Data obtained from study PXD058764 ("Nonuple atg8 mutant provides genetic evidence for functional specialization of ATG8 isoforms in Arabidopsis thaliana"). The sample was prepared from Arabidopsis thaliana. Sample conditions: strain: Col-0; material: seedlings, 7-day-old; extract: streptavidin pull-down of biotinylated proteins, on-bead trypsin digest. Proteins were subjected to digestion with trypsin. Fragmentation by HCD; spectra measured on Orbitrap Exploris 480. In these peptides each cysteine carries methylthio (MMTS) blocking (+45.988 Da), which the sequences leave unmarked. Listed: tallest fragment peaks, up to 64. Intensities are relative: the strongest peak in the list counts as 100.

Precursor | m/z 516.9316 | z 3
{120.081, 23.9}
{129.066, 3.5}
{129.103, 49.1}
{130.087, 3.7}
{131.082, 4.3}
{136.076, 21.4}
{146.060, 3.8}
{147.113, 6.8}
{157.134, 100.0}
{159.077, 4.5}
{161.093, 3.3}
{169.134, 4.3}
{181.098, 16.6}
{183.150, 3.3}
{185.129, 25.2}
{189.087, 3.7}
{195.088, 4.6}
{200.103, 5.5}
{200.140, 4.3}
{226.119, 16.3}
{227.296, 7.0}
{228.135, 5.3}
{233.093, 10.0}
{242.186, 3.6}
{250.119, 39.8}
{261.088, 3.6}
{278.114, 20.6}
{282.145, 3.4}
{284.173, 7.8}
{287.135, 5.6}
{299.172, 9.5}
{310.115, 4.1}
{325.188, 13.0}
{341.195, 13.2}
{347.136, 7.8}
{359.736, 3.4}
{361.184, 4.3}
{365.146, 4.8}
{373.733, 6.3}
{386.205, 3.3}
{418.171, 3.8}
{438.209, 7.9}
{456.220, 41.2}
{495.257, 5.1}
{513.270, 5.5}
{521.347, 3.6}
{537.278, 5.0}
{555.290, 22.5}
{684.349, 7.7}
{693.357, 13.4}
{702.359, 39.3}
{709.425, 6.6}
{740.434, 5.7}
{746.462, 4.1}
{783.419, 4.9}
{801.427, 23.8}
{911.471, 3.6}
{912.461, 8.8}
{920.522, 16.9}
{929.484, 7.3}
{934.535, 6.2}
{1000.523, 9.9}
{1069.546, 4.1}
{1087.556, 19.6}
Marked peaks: 120.081 -> Imm-F, 129.103 -> y1-H2O, 130.087 -> y1-NH3, 131.082 -> int. SA-CO, 136.076 -> Imm-Y, 147.113 -> y1, 157.134 -> a2, 159.077 -> int. SA, 185.129 -> b2, 195.088 -> int. GH, 200.103 -> int. AQ, 200.140 -> int. IN-CO, 228.135 -> int. IN, 250.119 -> int. NY-CO, 278.114 -> int. NY, 282.145 -> b3-NH3, 284.173 -> y2, 287.135 -> int. SAQ, 299.172 -> b3, 310.115 -> int. N[Deamidated]GH, 341.195 -> y3, 347.136 -> int. NYS-H2O, 365.146 -> int. NYS, 386.205 -> int. SAQV, 438.209 -> y4-H2O, 456.220 -> y4, 555.290 -> y5, 702.359 -> y6, 801.427 -> y7, 912.461 -> y8-NH3, 929.484 -> y8, 1000.523 -> y9, 1069.546 -> y10-H2O, 1087.556 -> y10
Proposed peptides:
* AINYSAQVFVN[Deamidated]GHK, 99%
Chemical formula: C70H105N19O21
Calculated mass: 1547.7732 Da
Error: -0.2 ppm
Explained intensity: 74%
Bonds covered: 12 of 13
Neutral mass: 1547.773 Da